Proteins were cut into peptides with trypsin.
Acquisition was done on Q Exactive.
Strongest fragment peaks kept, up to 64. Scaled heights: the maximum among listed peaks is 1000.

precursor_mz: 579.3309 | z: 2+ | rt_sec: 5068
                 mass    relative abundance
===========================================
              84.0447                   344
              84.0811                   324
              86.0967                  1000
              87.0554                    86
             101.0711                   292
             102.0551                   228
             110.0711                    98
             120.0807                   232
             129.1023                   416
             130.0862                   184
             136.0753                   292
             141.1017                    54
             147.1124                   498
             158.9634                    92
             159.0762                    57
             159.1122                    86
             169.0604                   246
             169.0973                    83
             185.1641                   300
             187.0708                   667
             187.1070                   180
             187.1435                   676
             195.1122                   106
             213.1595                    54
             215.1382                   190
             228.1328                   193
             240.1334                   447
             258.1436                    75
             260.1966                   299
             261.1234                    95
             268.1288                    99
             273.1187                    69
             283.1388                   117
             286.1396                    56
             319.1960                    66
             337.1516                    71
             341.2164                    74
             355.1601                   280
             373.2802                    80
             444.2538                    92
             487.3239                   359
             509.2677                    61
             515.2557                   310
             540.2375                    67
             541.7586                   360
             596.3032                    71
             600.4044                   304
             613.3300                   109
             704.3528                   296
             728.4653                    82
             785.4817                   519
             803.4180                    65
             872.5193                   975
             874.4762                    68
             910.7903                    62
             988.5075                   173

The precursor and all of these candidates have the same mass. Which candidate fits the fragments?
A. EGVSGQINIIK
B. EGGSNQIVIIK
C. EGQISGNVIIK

Choice A (EGVSGQINIIK). Matched b and y ions stand at 10 for A, 4 for B and 5 for C.

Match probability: 0.99
Interpreted peaks: Imm-E-H2O at 84.04 | Imm-K-NH3 at 84.08 | Imm-L/I at 86.10 | Imm-N at 87.06 | Imm-Q at 101.07 | a(1) at 102.06 | y(1)-H2O at 129.10 | y(1)-NH3 at 130.09 | y(1) at 147.11 | a(2) at 159.08 | internal-VS-CO at 159.11 | b(2)-H2O at 169.06 | internal-VS-H2O at 169.10 | b(2) at 187.07 | internal-VS at 187.11 | internal-IN at 228.13 | a(3) at 258.14 | y(2) at 260.20 | b(3)-H2O at 268.13 | internal-SGQ at 273.12 | b(3) at 286.14 | internal-INI at 341.22 | b(4)-H2O at 355.16 | y(3) at 373.28 | y(4) at 487.32 | b(6)-H2O at 540.24 | y(5) at 600.40 | y(6) at 728.47 | y(7) at 785.48 | y(8) at 872.52